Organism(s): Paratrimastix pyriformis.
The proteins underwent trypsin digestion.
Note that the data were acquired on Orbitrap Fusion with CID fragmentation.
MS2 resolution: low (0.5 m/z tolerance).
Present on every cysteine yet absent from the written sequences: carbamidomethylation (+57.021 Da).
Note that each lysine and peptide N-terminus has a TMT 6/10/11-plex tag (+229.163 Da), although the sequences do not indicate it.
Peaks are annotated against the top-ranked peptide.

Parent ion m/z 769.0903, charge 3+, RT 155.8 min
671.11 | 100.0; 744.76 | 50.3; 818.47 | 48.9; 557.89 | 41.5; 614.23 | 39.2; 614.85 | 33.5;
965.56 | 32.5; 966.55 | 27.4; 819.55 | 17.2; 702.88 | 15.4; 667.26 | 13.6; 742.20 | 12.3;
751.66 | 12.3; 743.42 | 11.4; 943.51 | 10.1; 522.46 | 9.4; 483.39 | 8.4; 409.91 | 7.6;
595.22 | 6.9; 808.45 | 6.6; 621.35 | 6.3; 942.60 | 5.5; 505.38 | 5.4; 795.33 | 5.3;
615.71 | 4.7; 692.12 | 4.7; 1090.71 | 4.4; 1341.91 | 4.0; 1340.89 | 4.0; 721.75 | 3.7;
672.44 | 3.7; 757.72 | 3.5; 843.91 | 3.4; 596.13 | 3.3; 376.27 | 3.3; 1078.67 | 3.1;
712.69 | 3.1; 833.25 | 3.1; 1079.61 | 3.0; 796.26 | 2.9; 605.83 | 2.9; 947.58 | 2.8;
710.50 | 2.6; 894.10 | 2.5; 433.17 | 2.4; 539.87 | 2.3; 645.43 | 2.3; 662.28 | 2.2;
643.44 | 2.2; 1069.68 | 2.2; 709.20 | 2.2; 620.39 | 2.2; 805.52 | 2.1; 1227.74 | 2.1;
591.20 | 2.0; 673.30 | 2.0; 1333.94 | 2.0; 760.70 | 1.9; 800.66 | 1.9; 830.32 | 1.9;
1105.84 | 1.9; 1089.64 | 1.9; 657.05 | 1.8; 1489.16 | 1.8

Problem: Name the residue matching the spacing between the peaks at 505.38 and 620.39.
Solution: They sit 115.01 apart, and that matches aspartate (D) (residue mass 115.03).

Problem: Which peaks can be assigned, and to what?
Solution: 376.27: y1 +K, 505.38: y2 +E, 620.39: y3 +D, 818.47: y5 +PT, 409.91: y5++, 965.56: y6 +F, 483.39: y6++, 1078.67: y7 +I, 539.87: y7++, 833.25: b5, 522.46: b7++ +PL, 557.89: b8++ +A, 1227.74: b9 +L, 614.23: b9++, 1340.89: b10 +I, 671.11: b10++, 744.76: b11++ +F, 947.58: y6-H2O, 819.55: y5 13C, 1341.91: b10 13C

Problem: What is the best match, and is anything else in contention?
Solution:
* VETCNPLALIFPTDEK, probability 99%

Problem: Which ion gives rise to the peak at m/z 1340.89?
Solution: The ion at m/z 1340.89 is b10, corresponding to the first 10 residues (VETCNPLALI), charge 1+.

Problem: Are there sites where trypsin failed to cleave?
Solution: No missed cleavages.